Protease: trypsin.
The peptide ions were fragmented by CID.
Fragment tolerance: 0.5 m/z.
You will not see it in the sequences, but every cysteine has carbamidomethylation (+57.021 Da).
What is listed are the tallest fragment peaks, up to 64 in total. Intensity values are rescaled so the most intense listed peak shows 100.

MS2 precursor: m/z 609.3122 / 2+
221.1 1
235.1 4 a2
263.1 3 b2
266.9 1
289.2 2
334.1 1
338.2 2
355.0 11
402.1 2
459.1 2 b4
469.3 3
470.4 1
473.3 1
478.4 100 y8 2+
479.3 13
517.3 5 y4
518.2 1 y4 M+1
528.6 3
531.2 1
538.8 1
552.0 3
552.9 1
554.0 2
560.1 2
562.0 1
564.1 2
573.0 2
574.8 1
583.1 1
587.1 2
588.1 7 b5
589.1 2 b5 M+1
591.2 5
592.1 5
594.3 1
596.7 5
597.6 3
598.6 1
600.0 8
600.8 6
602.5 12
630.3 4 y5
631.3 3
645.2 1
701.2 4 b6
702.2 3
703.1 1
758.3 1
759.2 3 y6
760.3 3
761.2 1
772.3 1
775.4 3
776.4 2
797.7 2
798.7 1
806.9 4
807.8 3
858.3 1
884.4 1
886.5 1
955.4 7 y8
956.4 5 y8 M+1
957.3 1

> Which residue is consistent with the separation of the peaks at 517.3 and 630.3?
The observed gap, 113.0, agrees with the residue mass of leucine or isoleucine (L/I), 113.1.

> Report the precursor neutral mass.
In daltons, 1216.610, from (m/z − 1.00728) × 2.

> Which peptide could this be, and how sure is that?
DFPVELDLNR, probability 0.99

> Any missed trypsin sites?
Zero.

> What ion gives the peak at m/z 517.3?
Peak m/z 517.3 -> y4: the last 4 residues (DLNR), charge 1+.